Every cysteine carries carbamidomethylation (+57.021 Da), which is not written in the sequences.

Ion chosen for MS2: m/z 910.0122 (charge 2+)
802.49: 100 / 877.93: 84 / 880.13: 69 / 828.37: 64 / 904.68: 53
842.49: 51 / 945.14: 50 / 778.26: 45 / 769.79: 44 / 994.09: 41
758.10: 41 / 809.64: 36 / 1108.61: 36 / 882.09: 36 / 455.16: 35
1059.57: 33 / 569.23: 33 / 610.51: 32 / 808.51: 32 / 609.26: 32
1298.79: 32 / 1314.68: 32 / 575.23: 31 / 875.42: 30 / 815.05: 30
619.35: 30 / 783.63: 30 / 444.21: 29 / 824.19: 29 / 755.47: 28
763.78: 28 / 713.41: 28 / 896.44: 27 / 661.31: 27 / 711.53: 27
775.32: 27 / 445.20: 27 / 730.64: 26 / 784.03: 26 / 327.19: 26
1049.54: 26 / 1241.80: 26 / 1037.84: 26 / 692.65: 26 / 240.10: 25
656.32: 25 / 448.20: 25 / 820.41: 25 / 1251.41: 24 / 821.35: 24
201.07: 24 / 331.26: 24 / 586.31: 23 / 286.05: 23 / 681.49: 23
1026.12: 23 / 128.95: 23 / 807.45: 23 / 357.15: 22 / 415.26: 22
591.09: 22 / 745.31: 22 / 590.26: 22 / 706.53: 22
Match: KQSLGM(ox)VEKPIFNLAK
Confidence: fairly confident, 90%
Could also be: none in contention
Elemental formula: C82H139N21O23S
Monoisotopic mass: 1818.0073 Da
Cleavages seen: 4 of 15
Species: Trichodesmium erythraeum
Order not fixed by the main ion series: K1-M6, E8-K9, P10-N13, L14-K16
Annotated peaks:
802.49: 100 (y7) / 877.93: 84 (n/a) / 880.13: 69 (n/a) / 828.37: 64 (n/a) / 904.68: 53 (n/a)
842.49: 51 (n/a) / 945.14: 50 (n/a) / 778.26: 45 (n/a) / 769.79: 44 (n/a) / 994.09: 41 (n/a)
758.10: 41 (n/a) / 809.64: 36 (n/a) / 1108.61: 36 (n/a) / 882.09: 36 (n/a) / 455.16: 35 (n/a)
1059.57: 33 (y9) / 569.23: 33 (n/a) / 610.51: 32 (n/a) / 808.51: 32 (n/a) / 609.26: 32 (n/a)
1298.79: 32 (n/a) / 1314.68: 32 (n/a) / 575.23: 31 (n/a) / 875.42: 30 (n/a) / 815.05: 30 (n/a)
619.35: 30 (n/a) / 783.63: 30 (n/a) / 444.21: 29 (n/a) / 824.19: 29 (n/a) / 755.47: 28 (n/a)
763.78: 28 (n/a) / 713.41: 28 (n/a) / 896.44: 27 (n/a) / 661.31: 27 (b6) / 711.53: 27 (n/a)
775.32: 27 (n/a) / 445.20: 27 (n/a) / 730.64: 26 (n/a) / 784.03: 26 (n/a) / 327.19: 26 (b3-NH3)
1049.54: 26 (n/a) / 1241.80: 26 (n/a) / 1037.84: 26 (n/a) / 692.65: 26 (n/a) / 240.10: 25 (b2-NH3)
656.32: 25 (n/a) / 448.20: 25 (n/a) / 820.41: 25 (n/a) / 1251.41: 24 (n/a) / 821.35: 24 (n/a)
201.07: 24 (y2-NH3) / 331.26: 24 (y3) / 586.31: 23 (n/a) / 286.05: 23 (n/a) / 681.49: 23 (n/a)
1026.12: 23 (n/a) / 128.95: 23 (n/a) / 807.45: 23 (n/a) / 357.15: 22 (n/a) / 415.26: 22 (n/a)
591.09: 22 (n/a) / 745.31: 22 (n/a) / 590.26: 22 (n/a) / 706.53: 22 (n/a)

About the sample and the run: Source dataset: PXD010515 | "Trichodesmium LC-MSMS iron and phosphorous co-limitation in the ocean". Sample origin: Trichodesmium erythraeum IMS101. Conditions of this sample: strain: IMS101. Digested with trypsin. MS used: Orbitrap Fusion. The fragment scans are low resolution (about ±0.5 m/z).